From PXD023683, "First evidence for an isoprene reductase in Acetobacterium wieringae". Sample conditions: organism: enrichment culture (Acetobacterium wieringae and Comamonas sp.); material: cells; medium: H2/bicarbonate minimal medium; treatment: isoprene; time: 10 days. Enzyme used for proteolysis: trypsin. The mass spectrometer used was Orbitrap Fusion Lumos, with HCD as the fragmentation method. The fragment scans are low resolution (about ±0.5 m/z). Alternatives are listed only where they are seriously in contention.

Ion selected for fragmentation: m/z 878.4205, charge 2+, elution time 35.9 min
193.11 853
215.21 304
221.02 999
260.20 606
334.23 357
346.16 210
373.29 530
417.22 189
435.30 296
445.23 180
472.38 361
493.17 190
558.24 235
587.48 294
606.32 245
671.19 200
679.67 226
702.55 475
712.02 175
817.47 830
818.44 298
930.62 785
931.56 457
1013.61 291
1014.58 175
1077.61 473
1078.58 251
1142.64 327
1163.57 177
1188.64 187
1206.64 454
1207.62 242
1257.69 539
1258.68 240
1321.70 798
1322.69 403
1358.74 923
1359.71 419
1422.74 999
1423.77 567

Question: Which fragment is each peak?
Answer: 193.11: a2; 221.02: b2; 260.20: y2; 334.23: b3; 373.29: y3; 417.22: b4-H2O; 435.30: b4; 472.38: y4; 587.48: y5; 702.55: y6; 712.02: y12 2+; 817.47: y7; 818.44: y7 isotope; 930.62: y8; 931.56: y8 isotope; 1077.61: y9; 1078.58: y9 isotope; 1188.64: y10-H2O; 1206.64: y10; 1207.62: y10 isotope; 1321.70: y11; 1322.69: y11 isotope; 1422.74: y12; 1423.77: y12 isotope

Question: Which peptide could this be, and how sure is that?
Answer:
#1 GYITDEM[+15.9949]LDDDVILK (confidence 99%)

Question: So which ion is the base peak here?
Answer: It is b2 at m/z 221.02: the first 2 residues (GY), charge 1+.

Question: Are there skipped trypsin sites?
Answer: Missed cleavages: none.

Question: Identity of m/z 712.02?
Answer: Ion y12 2+ is the peak at m/z 712.02: the last 12 residues (TDEMLDDDVILK), charge 2+.

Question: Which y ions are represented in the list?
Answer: y2, y3, y4, y5, y6, y7, y8, y9, y10, y11 and y12.